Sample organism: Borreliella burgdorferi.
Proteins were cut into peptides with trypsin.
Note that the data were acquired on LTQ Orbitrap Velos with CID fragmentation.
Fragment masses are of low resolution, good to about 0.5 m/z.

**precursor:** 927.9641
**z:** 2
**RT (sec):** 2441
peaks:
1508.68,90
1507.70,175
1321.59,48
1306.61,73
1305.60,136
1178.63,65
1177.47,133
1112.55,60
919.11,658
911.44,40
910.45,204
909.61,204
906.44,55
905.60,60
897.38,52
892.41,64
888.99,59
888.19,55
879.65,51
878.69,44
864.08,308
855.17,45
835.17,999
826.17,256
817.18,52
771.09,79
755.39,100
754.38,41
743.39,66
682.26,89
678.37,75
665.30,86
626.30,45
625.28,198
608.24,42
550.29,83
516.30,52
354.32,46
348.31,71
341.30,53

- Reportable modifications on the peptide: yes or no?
  No modifications to list.

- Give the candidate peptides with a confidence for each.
  ADGTRLEYTGIKSDGSGK (99%)

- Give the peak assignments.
  835.17,y16^2+
919.11,precursor-H2O^2+
1507.70,b14
1305.60,b12
1177.47,b11
1508.68,b14 M+1
550.29,y6
678.37,y7
1306.61,b12 M+1
348.31,y4
743.39,b7
1178.63,b11 M+1
892.41,y17^2+
1112.55,y11
906.44,b8
754.38,b14^2+

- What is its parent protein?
  Outer surface protein A (ospA, P0CL66), residues 140 to 157.

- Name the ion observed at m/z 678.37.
  m/z 678.37 is assigned as y7, that is, the last 7 residues (KSDGSGK), charge 1+.

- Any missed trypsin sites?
  Count: 2. Location: after R5 and K12.

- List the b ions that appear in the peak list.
  b7, b8, b11, b12 and b14.